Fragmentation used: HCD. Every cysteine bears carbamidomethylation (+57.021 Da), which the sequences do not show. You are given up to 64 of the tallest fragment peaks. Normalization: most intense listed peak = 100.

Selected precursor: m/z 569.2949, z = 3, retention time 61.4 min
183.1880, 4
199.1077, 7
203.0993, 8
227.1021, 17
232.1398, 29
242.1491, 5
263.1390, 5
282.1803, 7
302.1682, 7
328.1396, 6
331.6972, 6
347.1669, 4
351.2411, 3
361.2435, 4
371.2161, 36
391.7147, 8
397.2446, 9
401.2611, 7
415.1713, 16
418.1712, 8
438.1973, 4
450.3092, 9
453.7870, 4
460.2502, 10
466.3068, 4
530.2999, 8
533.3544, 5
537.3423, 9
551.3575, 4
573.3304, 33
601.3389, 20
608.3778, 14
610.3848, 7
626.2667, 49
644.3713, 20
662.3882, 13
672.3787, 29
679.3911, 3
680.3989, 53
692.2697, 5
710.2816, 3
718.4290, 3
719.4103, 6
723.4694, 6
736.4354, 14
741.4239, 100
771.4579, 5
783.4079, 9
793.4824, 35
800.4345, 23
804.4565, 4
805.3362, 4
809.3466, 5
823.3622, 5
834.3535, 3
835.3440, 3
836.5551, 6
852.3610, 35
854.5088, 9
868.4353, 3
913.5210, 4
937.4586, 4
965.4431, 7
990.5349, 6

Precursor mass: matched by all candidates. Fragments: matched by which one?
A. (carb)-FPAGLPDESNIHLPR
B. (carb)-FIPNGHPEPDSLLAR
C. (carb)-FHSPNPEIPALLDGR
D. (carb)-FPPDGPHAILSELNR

Best fit: C
The number of matched b and y ions is 0 for A, 0 for B, 13 for C and 0 for D.

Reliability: 99%
Annotated peaks: 232.1398 is y2 | 347.1669 is y3 | 460.2502 is y4 | 573.3304 is y5 | 644.3713 is y6 | 741.4239 is y7 | 371.2161 is y7²⁺ | 854.5088 is y8 | 328.1396 is b2 | 415.1713 is b3 | 626.2667 is b5 | 852.3610 is b7 | 965.4431 is b8 | 834.3535 is b7-H2O | 418.1712 is b7-NH3²⁺ | 199.1077 is int. PE-CO | 227.1021 is int. PE | 282.1803 is int. IPA | 438.1973 is int. PNPE